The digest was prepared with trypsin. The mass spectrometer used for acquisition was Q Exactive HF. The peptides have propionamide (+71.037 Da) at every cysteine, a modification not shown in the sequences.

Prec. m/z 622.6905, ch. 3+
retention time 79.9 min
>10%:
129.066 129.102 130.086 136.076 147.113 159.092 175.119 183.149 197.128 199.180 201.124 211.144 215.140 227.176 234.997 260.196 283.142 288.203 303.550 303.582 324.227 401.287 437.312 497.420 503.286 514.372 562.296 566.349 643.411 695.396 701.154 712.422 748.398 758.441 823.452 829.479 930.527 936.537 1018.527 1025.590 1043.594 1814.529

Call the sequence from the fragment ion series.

The precursor's neutral mass is 1865.050 Da, given m/z 622.6905 and charge 3+.

The y ions, taken from the C-terminus, build up from water plus a proton (19.018):
y1 175.119: +156.101 = R
y2 288.203: +113.084 = L/I
y3 401.287: +113.084 = L/I
y4 514.372: +113.085 = L/I
y5 643.411: +129.039 = E
y6 758.441: +115.030 = D
y7 829.479: +71.038 = A
y8 930.527: +101.048 = T
y9 1043.594: +113.067 = L/I
MH+ minus the last y ion: 822.46 = a gap of unknown composition

Start at 1.007 (a proton) and follow the b series from the N-terminus:
b2 211.144: +210.137 = a gap that fits L/I + P (order open)
b3 324.227: +113.083 = L/I
b4 437.312: +113.085 = L/I
b5 566.349: +129.037 = E
b6 695.396: +129.047 = E
b7 823.452: +128.056 = Q
b8 936.537: +113.085 = L/I

From these steps alone: <gap 210.137>LLEEQLTADELLLR. Mass does not tell L from I, so L stands for either.

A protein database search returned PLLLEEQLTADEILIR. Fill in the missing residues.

210.137 Da is PL, whose residues add up to 210.137.
Total: 1865.051 Da calculated, 1865.050 Da from the precursor.

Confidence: firm
Fragment annotation: 175.119 y(1) | 288.203 y(2) | 401.287 y(3) | 514.372 y(4) | 643.411 y(5) | 758.441 y(6) | 829.479 y(7) | 930.527 y(8) | 1043.594 y(9) | 211.144 b(2) | 324.227 b(3) | 437.312 b(4) | 566.349 b(5) | 695.396 b(6) | 823.452 b(7) | 936.537 b(8) | 1025.590 y(9)-H2O | 183.149 a(2) | 197.128 internal LT-H2O | 199.180 internal LL-CO | 215.140 internal LT | 227.176 internal LL